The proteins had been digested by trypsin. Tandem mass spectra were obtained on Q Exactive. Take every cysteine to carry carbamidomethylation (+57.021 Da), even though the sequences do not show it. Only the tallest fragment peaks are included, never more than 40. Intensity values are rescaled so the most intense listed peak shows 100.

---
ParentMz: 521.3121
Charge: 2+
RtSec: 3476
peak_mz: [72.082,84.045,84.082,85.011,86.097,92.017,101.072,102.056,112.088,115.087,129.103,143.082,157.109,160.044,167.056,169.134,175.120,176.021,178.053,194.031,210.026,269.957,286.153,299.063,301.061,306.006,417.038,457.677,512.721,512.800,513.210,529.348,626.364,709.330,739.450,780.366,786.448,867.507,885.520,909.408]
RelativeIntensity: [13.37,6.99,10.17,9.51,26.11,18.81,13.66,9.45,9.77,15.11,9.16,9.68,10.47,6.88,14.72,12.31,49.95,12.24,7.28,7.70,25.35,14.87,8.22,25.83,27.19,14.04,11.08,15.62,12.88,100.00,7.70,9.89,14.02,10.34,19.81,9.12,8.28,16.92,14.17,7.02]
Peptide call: RVQEILQR
Certainty: 99%
Molecular formula: C44H80N16O13 | Bonds covered: 6 of 7 | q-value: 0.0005 | Order not fixed by the main ion series: Q3-E4
Ion assignments: precursor-NH3²⁺ (512.800); y1 (175.120); imm L/I (86.097); b6 (739.450); b7 (867.507); y7 (885.520); b5 (626.364); imm Q (101.072); imm V (72.082); y1-H2O (157.109); y4 (529.348); imm R-NH3 (112.088); imm E (102.056); y6 (786.448); y2-NH3 (286.153); imm E-H2O (84.045)